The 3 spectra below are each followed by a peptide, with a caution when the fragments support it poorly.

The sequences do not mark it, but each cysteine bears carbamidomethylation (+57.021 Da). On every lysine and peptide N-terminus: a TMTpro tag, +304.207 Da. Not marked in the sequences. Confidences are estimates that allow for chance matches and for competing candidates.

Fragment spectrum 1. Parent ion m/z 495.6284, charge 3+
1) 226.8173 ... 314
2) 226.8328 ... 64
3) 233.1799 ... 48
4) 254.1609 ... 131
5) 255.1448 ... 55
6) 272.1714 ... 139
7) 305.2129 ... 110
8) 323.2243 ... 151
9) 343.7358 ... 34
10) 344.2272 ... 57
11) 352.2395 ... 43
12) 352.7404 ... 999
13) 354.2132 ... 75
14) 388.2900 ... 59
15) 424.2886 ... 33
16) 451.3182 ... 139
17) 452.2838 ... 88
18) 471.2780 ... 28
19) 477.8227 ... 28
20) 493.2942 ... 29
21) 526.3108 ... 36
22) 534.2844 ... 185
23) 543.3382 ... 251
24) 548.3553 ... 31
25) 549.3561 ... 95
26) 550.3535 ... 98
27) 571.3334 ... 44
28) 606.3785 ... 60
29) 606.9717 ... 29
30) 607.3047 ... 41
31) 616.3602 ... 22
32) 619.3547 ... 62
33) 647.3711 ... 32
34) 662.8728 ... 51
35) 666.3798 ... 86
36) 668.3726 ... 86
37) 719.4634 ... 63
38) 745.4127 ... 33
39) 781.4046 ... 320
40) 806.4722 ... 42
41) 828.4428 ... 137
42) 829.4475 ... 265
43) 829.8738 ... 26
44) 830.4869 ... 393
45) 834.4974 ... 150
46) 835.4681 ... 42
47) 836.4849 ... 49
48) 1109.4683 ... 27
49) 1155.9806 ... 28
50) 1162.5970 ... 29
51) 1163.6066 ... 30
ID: FVDDPRK [0.70]; else none of these [0.30]
Marked peaks:
305.2129,intact tag
344.2272,y3-NH3++
352.7404,y3++
424.2886,a1
451.3182,y1
452.2838,b1
666.3798,b3
781.4046,b4

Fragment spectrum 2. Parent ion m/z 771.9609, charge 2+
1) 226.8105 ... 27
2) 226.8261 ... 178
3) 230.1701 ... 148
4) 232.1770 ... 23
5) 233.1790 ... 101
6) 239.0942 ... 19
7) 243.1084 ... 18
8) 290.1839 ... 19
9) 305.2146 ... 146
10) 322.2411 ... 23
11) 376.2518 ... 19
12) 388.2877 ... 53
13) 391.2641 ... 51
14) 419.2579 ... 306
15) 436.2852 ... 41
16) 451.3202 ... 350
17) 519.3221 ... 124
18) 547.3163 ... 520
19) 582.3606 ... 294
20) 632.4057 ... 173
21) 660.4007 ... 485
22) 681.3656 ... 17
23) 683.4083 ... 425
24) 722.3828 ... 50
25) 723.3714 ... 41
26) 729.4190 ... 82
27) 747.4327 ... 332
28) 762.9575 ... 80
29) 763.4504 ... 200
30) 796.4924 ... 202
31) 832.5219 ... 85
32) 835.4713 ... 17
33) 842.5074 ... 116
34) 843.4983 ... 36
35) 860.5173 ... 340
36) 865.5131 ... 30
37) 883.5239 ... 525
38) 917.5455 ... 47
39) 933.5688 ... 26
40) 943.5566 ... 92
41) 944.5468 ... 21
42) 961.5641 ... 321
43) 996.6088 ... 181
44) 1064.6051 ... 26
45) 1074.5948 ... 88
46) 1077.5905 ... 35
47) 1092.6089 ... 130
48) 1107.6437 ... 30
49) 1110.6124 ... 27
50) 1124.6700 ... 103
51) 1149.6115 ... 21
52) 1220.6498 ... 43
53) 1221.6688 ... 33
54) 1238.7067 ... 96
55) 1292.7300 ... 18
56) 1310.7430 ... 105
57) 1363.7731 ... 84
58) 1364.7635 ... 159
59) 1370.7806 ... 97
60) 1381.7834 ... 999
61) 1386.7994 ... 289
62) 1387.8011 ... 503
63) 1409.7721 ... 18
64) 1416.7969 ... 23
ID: NQISLTMK [0.99]
Marked peaks:
305.2146,intact tag
391.2641,a1
419.2579,b1
451.3202,y1
519.3221,a2
547.3163,b2
582.3606,y2
632.4057,a3
660.4007,b3
683.4083,y3
729.4190,b4-H2O
747.4327,b4
762.9575,prec-H2O++
763.4504,prec-NH3++
796.4924,y4
832.5219,a5
842.5074,b5-H2O
843.4983,b5-NH3
860.5173,b5
865.5131,y5-H2O
883.5239,y5
933.5688,a6
943.5566,b6-H2O
944.5468,b6-NH3
961.5641,b6
996.6088,y6
1064.6051,a7
1074.5948,b7-H2O
1092.6089,b7
1107.6437,y7-NH3
1124.6700,y7

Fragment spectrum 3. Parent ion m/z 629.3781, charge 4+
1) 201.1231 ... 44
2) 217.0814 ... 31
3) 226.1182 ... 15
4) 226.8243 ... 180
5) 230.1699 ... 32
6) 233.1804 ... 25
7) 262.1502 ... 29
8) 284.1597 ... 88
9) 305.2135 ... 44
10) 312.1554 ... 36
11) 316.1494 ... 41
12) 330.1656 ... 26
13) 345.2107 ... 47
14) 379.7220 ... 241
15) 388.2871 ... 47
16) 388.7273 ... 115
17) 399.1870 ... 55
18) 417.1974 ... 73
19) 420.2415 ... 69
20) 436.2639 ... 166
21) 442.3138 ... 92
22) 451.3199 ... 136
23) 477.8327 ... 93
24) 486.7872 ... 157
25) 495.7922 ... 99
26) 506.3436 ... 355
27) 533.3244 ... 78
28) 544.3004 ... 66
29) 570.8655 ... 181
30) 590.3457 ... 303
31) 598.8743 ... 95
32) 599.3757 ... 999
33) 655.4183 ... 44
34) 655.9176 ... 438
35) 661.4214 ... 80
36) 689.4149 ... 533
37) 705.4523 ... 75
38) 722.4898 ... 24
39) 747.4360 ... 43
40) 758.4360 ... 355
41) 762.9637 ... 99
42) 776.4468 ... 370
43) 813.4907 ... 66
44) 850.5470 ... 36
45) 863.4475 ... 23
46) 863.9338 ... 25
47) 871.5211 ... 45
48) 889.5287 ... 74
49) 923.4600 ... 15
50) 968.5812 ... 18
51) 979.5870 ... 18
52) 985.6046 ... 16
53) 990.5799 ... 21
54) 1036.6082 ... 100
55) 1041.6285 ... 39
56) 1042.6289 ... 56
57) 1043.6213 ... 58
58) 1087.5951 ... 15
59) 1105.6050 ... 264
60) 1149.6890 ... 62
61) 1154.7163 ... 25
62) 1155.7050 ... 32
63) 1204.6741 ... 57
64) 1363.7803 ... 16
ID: DLGVSLTDVIGEGAKK [0.99]
Marked peaks:
201.1231,SL internal
217.0814,TD internal
305.2135,intact tag
312.1554,LTD-H2O internal
316.1494,TDV internal
330.1656,LTD internal
417.1974,SLTD internal
420.2415,b1
442.3138,y2++
451.3199,y1
477.8327,y3++
506.3436,y4++
533.3244,b2
570.8655,y5++
590.3457,b3
599.3757,y6++
655.9176,y7++
661.4214,a4
689.4149,b4
705.4523,y8++
758.4360,b5-H2O
762.9637,y9++
776.4468,b5
813.4907,y10++
871.5211,b6-H2O
889.5287,b6
990.5799,b7
1087.5951,b8-H2O
1105.6050,b8
1204.6741,b9

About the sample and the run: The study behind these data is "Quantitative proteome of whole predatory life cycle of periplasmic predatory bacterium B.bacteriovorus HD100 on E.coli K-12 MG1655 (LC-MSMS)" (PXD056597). Sample origin: Bdellovibrio bacteriovorus HD100. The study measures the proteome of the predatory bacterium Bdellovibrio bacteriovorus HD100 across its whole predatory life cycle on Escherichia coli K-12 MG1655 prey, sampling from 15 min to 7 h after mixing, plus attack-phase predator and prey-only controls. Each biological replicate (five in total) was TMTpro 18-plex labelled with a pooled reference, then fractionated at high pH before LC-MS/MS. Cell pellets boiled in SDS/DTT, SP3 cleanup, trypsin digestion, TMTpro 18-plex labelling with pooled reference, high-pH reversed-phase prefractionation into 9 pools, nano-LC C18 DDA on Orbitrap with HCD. The protease here was trypsin. The mass spectrometer was Orbitrap Fusion Lumos.